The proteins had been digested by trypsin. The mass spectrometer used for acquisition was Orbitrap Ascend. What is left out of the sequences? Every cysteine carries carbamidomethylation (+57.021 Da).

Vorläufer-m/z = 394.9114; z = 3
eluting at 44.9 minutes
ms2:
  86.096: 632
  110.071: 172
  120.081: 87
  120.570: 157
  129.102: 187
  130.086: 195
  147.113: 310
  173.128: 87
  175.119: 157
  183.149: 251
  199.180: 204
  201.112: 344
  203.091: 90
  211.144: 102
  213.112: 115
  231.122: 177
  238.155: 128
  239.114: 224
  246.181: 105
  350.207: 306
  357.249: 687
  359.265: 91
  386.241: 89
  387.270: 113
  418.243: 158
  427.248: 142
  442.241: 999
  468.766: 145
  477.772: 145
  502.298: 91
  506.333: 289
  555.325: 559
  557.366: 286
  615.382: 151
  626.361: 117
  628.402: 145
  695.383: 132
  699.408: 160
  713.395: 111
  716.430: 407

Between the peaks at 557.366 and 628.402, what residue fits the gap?
Delta = 71.036; match: alanine (A) (residue mass 71.037).

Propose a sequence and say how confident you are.
RLGDLASIPIK
Est. probability: 0.99
Competing matches: none close

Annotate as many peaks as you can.
86.096 imm(L/I)
129.102 y1-H2O+
130.086 y1-NH3+
147.113 y1+
183.149 int. IP-CO
211.144 int. IP
213.112 b4-NH3++
357.249 y3+
442.241 b4+
555.325 b5+
557.366 y5+
626.361 b6+
628.402 y6+
695.383 b7-H2O+
713.395 b7+